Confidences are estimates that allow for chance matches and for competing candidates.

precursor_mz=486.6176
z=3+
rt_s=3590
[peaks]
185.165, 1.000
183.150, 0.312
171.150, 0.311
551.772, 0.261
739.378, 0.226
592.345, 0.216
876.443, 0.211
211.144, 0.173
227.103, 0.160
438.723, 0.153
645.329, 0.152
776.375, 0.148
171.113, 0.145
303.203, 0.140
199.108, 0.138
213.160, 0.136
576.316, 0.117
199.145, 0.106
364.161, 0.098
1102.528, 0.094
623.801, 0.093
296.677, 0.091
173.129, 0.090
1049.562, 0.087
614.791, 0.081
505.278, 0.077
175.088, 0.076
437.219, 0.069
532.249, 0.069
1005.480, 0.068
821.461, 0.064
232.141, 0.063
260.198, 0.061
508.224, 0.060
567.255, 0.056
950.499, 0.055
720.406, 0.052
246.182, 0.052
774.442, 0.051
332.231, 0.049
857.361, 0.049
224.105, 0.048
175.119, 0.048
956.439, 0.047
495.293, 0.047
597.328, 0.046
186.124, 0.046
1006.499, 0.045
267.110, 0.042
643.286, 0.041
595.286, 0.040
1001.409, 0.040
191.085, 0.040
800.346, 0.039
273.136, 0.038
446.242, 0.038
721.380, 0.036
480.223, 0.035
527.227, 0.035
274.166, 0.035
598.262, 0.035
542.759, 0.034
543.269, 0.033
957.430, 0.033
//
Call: VVPIVETGAPYK(+57.02)K
Match confidence: 0.65
Alternatives: VVPIVETGAPYKK(+57.02) [0.10]
Precursor neutral mass: 1456.831 Da
Fragment matches for the first candidate: 171.150: a_2+, 592.345: y_4+, 199.145: b_2+, 296.677: y_4++, 1049.562: y_9+, 821.461: y_7+, 950.499: y_8+, 720.406: y_6+, 332.231: y_2+, 495.293: y_3+

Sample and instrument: Sample: Bombyx mori. Experimental condition: material: whole animal; time: egg, freshly laid (white); stage: egg. The proteins underwent trypsin digestion. MS instrument: Orbitrap Exploris 480 | fragmentation: HCD.